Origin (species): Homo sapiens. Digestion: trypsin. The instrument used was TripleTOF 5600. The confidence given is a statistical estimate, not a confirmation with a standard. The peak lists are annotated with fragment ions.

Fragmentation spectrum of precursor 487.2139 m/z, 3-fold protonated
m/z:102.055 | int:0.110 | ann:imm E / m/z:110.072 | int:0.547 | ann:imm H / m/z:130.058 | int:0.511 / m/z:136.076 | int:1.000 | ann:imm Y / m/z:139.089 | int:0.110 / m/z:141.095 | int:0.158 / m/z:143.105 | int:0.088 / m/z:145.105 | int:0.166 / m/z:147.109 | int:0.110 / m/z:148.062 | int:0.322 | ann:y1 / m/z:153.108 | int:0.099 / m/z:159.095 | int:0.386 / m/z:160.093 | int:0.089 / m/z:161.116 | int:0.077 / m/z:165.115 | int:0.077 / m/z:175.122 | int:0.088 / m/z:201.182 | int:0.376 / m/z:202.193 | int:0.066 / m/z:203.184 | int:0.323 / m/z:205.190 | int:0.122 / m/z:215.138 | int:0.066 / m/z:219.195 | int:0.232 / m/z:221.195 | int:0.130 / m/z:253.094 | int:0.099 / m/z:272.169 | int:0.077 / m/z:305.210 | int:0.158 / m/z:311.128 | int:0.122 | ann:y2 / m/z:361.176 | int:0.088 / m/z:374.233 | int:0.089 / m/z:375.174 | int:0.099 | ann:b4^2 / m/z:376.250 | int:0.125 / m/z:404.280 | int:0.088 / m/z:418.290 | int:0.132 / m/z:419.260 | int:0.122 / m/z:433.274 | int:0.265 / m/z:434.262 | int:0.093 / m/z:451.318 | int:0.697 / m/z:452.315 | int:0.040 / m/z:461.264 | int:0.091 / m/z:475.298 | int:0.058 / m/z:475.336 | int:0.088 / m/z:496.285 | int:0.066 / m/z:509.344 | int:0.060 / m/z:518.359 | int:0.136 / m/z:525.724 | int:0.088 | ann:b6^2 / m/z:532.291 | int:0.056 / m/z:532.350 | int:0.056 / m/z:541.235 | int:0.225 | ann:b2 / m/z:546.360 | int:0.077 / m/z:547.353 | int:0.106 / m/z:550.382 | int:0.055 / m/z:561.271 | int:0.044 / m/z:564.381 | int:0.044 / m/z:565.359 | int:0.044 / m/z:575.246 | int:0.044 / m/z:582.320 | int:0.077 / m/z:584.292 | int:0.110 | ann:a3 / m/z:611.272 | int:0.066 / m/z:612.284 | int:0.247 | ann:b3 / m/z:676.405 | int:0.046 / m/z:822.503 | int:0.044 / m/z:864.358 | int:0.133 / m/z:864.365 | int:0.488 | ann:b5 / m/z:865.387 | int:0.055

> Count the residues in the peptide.
Residue count: 9.

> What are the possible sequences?
[iTRAQ8plex]-SC[Methylthio]AHDWVYE (0.99)